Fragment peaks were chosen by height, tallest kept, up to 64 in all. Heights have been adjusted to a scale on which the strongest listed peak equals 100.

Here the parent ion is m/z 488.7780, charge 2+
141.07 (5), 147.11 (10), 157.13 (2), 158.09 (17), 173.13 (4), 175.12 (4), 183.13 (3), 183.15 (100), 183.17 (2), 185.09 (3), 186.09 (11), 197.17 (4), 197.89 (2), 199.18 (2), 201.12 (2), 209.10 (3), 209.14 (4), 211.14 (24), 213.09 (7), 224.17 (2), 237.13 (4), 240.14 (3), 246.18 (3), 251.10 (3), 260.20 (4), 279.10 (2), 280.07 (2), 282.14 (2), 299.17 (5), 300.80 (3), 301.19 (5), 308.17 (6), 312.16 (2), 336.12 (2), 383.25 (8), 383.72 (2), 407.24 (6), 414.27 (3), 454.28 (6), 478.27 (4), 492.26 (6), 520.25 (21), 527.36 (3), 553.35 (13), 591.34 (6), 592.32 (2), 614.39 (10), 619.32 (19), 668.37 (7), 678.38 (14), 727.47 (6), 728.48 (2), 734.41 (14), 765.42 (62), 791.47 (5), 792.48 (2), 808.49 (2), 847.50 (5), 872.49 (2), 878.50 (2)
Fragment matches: 147.11: y1 | 260.20: y2 | 407.24: y3 | 478.27: y4 | 678.38: y6 | 791.47: y7 | 186.09: b2 | 299.17: b3 | 414.27: y4-64 | 527.36: y5-64 | 614.39: y6-64 | 727.47: y7-64 | 282.14: b3-17 | 158.09: a2
Potential peptides: {"NALSLAM[Oxidation]LK": "99%"}
Modifications: oxidation on M7; Molecular formula: C42H77N11O13S; Explained intensity: 20%; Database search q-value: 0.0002; Taxon: Rattus norvegicus; Order not fixed by the main ion series: N1-A2, S4-L5

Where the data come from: The sample under study is from Rattus norvegicus. The study asks how long-term dietary disulfiram changes the liver proteome in relation to its anti-obesity effects. Male Sprague-Dawley rats were fed standard diet alone or supplemented with a low or high dose of disulfiram for 12 weeks (8 per group). Livers were analysed by label-free proteomics. Recorded for this sample: strain: Sprague-Dawley; material: liver; treatment: none (standard diet alone); dose: 0 mg/kg body weight; medium: standard diet; time: 12 weeks. Proteins were cut into peptides with trypsin. The measurements used Q Exactive as the mass spectrometer and HCD for fragmentation.